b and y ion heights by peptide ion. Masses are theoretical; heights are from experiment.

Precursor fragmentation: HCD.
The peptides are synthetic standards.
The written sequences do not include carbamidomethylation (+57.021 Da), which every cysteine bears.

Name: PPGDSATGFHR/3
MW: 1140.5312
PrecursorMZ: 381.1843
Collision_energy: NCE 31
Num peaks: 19
156.593 11 y2^2
175.119 42 y1
230.127 11 y3^2
258.638 18 y4^2
309.161 16 y5^2
312.178 41 y2
367.161 30 b4
454.193 46 b5
459.246 33 y3
474.220 8 y9^2
516.268 100 y4
522.747 26 y10^2
525.230 23 b6
617.315 54 y5
683.299 5 b8
688.353 11 y6
775.385 11 y7
890.411 12 y8
947.433 28 y9

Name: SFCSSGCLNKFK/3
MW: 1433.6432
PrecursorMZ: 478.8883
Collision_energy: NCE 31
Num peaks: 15
147.113 63 y1
235.108 35 b2
294.181 46 y2
395.138 5 b3
405.221 5 y6^2
422.276 19 y3
433.731 22 y7^2
477.247 35 y8^2
520.763 67 y9^2
536.319 45 y4
600.779 100 y10^2
809.434 18 y6
866.455 47 y7
953.487 61 y8
1040.519 24 y9

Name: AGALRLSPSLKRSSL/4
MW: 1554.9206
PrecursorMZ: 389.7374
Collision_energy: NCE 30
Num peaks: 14
129.066 8 b2
132.102 25 y1
295.685 4 y5^2
444.269 13 y8^2
452.949 4 y12^3
462.267 4 y4
476.628 18 y13^3
495.635 100 y14^3
590.362 24 y5
622.378 5 y11^2
678.920 9 y12^2
703.446 13 y6
790.478 14 y7
887.531 6 y8

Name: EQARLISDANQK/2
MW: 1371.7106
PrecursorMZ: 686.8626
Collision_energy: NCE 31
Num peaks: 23
147.113 25 y1
258.108 8 b2
275.171 19 y2
389.214 16 y3
457.241 6 b8^2
460.251 51 y4
485.247 8 b4
492.759 4 b9^2
549.781 8 b10^2
558.312 4 y10^2
575.278 4 y5
598.331 7 b5
613.810 12 b11^2
622.341 14 y11^2
662.310 19 y6
711.415 34 b6
775.394 4 y7
798.447 10 b7
888.479 4 y8
913.474 100 b8
984.511 40 b9
1098.554 58 b10
1226.612 26 b11

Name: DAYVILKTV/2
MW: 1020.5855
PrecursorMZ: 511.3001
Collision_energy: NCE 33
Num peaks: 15
118.086 12 y1
187.071 38 b2
219.134 28 y2
287.202 1 y5^2
347.229 77 y3
350.135 100 b3
418.268 1 y7^2
449.203 36 b4
460.313 42 y4
562.287 10 b5
573.397 58 y5
672.465 33 y6
675.371 2 b6
835.529 6 y7
904.514 5 b8

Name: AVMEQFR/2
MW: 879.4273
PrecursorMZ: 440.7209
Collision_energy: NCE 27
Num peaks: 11
171.113 18 b2
175.119 3 y1
302.153 1 b3
322.187 3 y2
355.668 8 y5^2
405.202 1 y6^2
431.196 1 b4
450.246 14 y3
579.289 31 y4
710.329 100 y5
809.397 2 y6

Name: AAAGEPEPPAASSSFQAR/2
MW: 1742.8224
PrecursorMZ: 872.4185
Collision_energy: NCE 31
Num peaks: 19
143.081 3 b2
175.119 5 y1
214.119 3 b3
271.140 5 b4
400.183 10 b5
497.235 3 b6
511.257 6 y10^2
559.783 100 y11^2
626.278 7 b7
672.831 10 y13^2
695.347 2 y6
782.379 6 y7
853.416 5 y8
924.453 3 y9
1021.506 10 y10
1118.559 52 y11
1247.601 3 y12
1344.654 46 y13
1530.718 1 y15

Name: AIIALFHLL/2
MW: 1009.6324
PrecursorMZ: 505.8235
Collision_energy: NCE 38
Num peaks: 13
132.102 1 y1
185.128 100 b2
245.186 7 y2
298.213 38 b3
321.702 1 y5^2
369.250 7 b4
382.245 73 y3
482.334 1 b5
529.313 18 y4
642.397 11 y5
713.434 22 y6
766.461 1 b7
826.519 7 y7

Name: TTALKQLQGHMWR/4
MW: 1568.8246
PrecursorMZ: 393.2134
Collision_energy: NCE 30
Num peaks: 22
175.119 35 y1
203.103 28 b2
274.140 3 b3
315.152 25 y4^2
343.663 23 y5^2
361.198 57 y2
395.210 27 y9^3
407.693 14 y6^2
432.905 25 y10^3
456.584 34 y11^3
464.235 34 y7^2
490.266 17 y12^3
492.239 100 y3
528.264 34 y8^2
592.311 96 y9^2
629.298 26 y4
648.853 19 y10^2
684.372 7 y11^2
686.319 94 y5
814.378 54 y6
927.462 51 y7
1055.520 26 y8

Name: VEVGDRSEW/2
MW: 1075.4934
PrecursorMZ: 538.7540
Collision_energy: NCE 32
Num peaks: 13
205.097 7 y1
229.118 50 b2
328.187 1 b3
424.698 3 y7^2
489.220 1 y8^2
577.273 7 y4
656.336 1 b6
692.300 5 y5
743.368 1 b7
749.321 58 y6
848.390 100 y7
872.411 8 b8
977.432 23 y8